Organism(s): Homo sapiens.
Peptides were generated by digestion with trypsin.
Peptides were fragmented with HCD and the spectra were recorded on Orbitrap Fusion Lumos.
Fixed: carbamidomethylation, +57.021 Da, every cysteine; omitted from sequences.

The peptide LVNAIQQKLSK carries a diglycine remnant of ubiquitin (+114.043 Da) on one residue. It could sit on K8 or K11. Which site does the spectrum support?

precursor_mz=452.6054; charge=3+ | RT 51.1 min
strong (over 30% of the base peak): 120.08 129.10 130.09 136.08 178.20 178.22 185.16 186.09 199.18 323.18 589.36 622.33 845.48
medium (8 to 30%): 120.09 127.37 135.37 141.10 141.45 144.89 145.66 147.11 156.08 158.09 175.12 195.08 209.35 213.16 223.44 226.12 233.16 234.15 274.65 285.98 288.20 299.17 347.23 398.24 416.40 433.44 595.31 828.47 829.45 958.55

The modification resides on K8; written in full, LVNAIQQK(+114.04)LSK. Checked against y(1) at 147.11, y(2) at 234.15 and y(3) at 347.23: K8 fits, no fit for K11.

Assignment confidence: 0.99
Peak assignments: {"y(1)-H2O": 129.10, "y(1)-NH3": 130.09, "y(1)": 147.11, "a(2)": 185.16, "b(2)": 213.16, "y(2)": 234.15, "NAI internal": 299.17, "y(3)": 347.23, "b(4)": 398.24, "y(4)": 589.36, "y(6)-NH3": 828.47, "y(6)": 845.48, "y(7)": 958.55}